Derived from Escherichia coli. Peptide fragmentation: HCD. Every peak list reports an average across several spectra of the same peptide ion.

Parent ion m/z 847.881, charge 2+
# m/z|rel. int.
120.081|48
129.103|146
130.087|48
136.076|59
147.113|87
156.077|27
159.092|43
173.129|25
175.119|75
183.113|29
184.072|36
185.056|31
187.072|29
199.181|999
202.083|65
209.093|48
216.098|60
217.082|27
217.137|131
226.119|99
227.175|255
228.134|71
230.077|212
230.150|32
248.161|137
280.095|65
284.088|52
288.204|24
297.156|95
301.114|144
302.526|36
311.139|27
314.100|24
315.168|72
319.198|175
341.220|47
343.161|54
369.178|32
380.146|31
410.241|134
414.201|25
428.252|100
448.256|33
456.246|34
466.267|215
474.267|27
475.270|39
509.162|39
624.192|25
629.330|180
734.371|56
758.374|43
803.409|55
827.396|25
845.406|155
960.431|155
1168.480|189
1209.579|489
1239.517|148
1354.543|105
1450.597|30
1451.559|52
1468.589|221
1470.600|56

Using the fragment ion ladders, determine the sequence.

The precursor appears at m/z 847.881 with charge 2+; its neutral mass is 1693.747 Da.

y series, reading in from the C-terminus, initial value water plus a proton (19.018):
y1 147.113: +128.095 = K
y2 248.161: +101.048 = T
y3 319.198: +71.037 = A
y4 466.267: +147.069 = F
y5 629.330: +163.063 = Y
y6 758.374: +129.044 = E
y7 845.406: +87.032 = S
y8 960.431: +115.025 = D
y9 1168.480: +208.049 = Y(+44.99)
y10 1239.517: +71.037 = A
y11 1354.543: +115.026 = D
y12 1468.589: +114.046 = N
Mass difference, last y ion to MH+: 226.17 = perhaps L/I + L/I

Reading from the N-terminal end, the b series starts at a proton (1.007):
b2 227.175: +226.168 = perhaps L/I + L/I
b3 341.220: +114.045 = N
b4 456.246: +115.026 = D

These steps get as far as {226.168}NDAY[Nitro]DSEYFATK, leaving the gaps open.

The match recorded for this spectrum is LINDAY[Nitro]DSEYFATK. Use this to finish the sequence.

226.168 Da is LI, whose residues add up to 226.168.
Peptide mass: 1693.747 Da (calculated).

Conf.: 99%
Fragment matches: a2 = 199.181 | b2 = 227.175 | y12 = 1468.589 | y4 = 466.267 | int ND = 230.077 | y9 = 1168.480 | y5 = 629.330 | y3 = 319.198 | y7 = 845.406 | y8 = 960.431 | y10 = 1239.517 | y1-H2O = 129.103 | int NDA = 301.114 | y2 = 248.161 | y11 = 1354.543 | a4 = 428.252 | y1 = 147.113 | int IN = 228.134 | int AY[Nitro] = 280.095 | int ND-CO = 202.083 | imm(Y) = 136.076 | int IND = 343.161 | y12-NH3 = 1451.559 | imm(F) = 120.081 | y1-NH3 = 130.087 | b3 = 341.220 | y6 = 758.374 | int NDAY[Nitro] = 509.162 | b4 = 456.246 | y4-H2O = 448.256 | y2-H2O = 230.150 | int SEY = 380.146 | int DA = 187.072 | int YF = 311.139 | int SE = 217.082 | y7-H2O++ = 414.201 | y7-H2O = 827.396